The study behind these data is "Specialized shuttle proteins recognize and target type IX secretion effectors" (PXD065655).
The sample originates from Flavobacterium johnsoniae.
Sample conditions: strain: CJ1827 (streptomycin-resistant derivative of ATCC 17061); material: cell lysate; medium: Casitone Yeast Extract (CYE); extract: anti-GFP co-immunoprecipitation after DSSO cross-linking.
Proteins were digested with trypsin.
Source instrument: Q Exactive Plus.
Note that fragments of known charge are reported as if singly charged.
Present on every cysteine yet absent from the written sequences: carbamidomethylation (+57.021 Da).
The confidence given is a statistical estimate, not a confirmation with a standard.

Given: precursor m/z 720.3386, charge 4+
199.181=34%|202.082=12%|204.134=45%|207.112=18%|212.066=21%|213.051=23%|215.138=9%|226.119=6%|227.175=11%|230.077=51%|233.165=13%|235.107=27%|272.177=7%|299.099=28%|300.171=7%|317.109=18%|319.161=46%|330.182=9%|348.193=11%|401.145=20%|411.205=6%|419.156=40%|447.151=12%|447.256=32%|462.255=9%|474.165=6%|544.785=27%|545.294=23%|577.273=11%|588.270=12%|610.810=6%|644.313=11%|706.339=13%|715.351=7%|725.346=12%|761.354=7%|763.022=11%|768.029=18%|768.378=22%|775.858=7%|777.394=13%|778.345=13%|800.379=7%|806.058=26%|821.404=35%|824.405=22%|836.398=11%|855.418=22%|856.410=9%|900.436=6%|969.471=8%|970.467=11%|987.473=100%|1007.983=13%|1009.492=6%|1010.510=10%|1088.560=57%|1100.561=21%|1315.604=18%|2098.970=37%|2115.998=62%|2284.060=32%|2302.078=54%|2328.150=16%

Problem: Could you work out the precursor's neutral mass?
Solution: 2877.325 Da, from (m/z − 1.00728) × 4.

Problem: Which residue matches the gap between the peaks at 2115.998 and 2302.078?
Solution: The observed gap, 186.080, agrees with the residue mass of tryptophan (W), 186.079.

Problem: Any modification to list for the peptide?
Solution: Yes. What should be reported: deamidation on N22.

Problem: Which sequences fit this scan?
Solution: DNSFIWTSEKDGFNHIYVYDKN[Deamidated]GK, 98%

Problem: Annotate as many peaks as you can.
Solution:
202.082  a2
204.134  y2
207.112  int SF-CO
212.066  b2-H2O
213.051  b2-NH3
230.077  b2
235.107  int SF
272.177  int IW-CO
299.099  b3-H2O
300.171  int IW
317.109  b3
319.161  y3
330.182  int SFI-H2O
348.193  int SFI
447.151  b4-NH3
447.256  y4
725.346  y6
768.029  y19³⁺
969.471  y8-H2O
987.473  y8
1007.983  y17²⁺
1100.561  y9
2098.970  y18-NH3
2115.998  y18
2284.060  y19-H2O
2302.078  y19

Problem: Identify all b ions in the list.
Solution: b2 and b3.

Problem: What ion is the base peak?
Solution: That peak, m/z 987.473, is y8: the last 8 residues (YVYDKNGK), charge 1+.

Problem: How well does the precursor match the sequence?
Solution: From the calculated m/z, 720.3384, an error of +0.2 ppm follows.